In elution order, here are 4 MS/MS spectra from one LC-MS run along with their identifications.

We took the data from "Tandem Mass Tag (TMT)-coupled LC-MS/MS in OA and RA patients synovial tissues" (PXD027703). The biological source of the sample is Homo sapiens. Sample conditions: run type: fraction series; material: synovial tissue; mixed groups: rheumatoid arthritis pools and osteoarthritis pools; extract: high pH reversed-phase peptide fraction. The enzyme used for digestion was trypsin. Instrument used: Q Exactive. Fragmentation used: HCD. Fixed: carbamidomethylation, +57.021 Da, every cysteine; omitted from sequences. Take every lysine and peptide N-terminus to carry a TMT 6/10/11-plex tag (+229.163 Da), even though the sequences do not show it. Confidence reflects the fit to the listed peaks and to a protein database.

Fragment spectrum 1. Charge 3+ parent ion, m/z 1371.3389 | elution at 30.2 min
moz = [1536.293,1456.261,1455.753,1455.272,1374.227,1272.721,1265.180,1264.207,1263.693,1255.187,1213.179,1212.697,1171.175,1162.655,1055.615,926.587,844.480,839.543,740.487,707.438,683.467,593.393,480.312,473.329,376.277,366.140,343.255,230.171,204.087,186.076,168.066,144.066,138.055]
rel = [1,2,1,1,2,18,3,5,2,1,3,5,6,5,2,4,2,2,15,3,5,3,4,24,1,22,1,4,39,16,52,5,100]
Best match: LHINHNNLTESVGPLPK plus an N-glycan near 1769 Da; its composition is open, taking the precursor as the M+2 isotope peak
Confidence: strong
Assigned peaks: HexNAc fragment (138.06), HexNAc-2H2O (168.07), HexNAc (204.09), y2 (473.33), HexHexNAc (366.14), Y1++ (1272.72), HexNAc-H2O (186.08), y5 (740.49), Y0++ (1171.18), y4 (683.47), HexNAc fragment (144.07), intact tag (230.17), y7 (926.59), b2 (480.31), b3 (593.39), b4 (707.44), y6 (839.54), y8 (1055.62), Y4++ (1536.29), y1 (376.28), Y3++ (1455.27), b1 (343.26)

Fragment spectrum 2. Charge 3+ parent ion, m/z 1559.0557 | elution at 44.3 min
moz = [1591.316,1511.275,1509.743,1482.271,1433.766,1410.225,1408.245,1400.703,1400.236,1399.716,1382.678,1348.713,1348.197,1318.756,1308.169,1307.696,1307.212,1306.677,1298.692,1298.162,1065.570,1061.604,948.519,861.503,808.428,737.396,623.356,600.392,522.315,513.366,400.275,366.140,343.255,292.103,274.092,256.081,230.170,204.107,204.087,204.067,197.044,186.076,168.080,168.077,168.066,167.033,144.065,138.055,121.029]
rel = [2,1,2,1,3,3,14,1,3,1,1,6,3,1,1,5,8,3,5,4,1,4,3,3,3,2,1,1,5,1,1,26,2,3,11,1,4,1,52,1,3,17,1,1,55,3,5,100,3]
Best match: LGLSFNSISAVDNGSLANTPHLR with an N-glycan of about 2061 Da, composition not settled, taking the precursor as the M+2 isotope peak
Confidence: strong
Assigned peaks: HexNAc fragment (138.06), HexNAc-2H2O (168.07), HexNAc (204.09), HexHexNAc (366.14), HexNAc-H2O (186.08), Y1++ (1408.25), y4 (522.32), HexNAc fragment (144.07), intact tag (230.17), b8 (1061.60), Y0++ (1306.68), b12 (1433.77), b6 (861.50), b7 (948.52), y7 (808.43), y6 (737.40), b1 (343.26), b4 (600.39), b2 (400.28), b3 (513.37), y5 (623.36), b11 (1318.76), y10 (1065.57)

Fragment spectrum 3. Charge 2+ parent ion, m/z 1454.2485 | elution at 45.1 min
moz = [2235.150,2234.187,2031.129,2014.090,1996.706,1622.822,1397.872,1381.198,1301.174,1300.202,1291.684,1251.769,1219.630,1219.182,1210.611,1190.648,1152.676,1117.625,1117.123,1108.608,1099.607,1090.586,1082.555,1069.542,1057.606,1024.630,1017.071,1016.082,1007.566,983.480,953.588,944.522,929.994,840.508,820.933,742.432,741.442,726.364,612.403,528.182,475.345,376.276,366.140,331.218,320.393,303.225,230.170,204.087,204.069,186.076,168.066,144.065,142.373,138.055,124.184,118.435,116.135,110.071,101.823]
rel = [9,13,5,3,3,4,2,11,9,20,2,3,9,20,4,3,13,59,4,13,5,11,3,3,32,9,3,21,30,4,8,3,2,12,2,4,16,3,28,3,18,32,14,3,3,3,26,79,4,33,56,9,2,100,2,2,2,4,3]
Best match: TNSTFVQALVEHVK carrying about 876 Da of N-glycan of unsettled composition
Confidence: strong
Assigned peaks: HexNAc fragment (138.06), HexNAc (204.09), Y1++ (1117.63), HexNAc-2H2O (168.07), HexNAc-H2O (186.08), y1 (376.28), y3 (612.40), intact tag (230.17), Y0++ (1016.08), Y3++ (1300.20), Y2++ (1219.18), y2 (475.35), y4 (741.44), HexHexNAc (366.14), y8 (1152.68), y5 (840.51), Y4++ (1381.20), y7 (1024.63), HexNAc fragment (144.07), y6 (953.59), Y0 (2031.13), imm(H) (110.07), b1 (331.22), y9 (1251.77), a1 (303.23), Hex2HexNAc (528.18), Y1+Fuc++ (1190.65)

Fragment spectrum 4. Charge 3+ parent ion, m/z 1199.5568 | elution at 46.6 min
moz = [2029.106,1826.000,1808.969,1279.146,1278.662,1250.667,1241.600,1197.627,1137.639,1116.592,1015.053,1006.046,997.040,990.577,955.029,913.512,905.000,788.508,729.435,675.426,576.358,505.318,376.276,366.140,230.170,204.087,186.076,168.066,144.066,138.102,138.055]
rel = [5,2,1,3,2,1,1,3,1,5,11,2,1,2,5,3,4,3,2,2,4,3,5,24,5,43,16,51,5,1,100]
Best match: NMTLFSDLVAEK plus an N-glycan near 1769 Da; its composition is open, taking the precursor as the M+2 isotope peak
Confidence: strong
Assigned peaks: HexNAc fragment (138.06), HexNAc-2H2O (168.07), HexNAc (204.09), HexHexNAc (366.14), HexNAc-H2O (186.08), Y1++ (1015.05), Y2++ (1116.59), y1 (376.28), intact tag (230.17), HexNAc fragment (144.07), Y1 (2029.11), y3 (576.36), y5 (788.51), y2 (505.32), Y3++ (1197.63), Y0++ (913.51), Y0 (1826.00), y4 (675.43), y7 (990.58), y8 (1137.64), b9 (1250.67)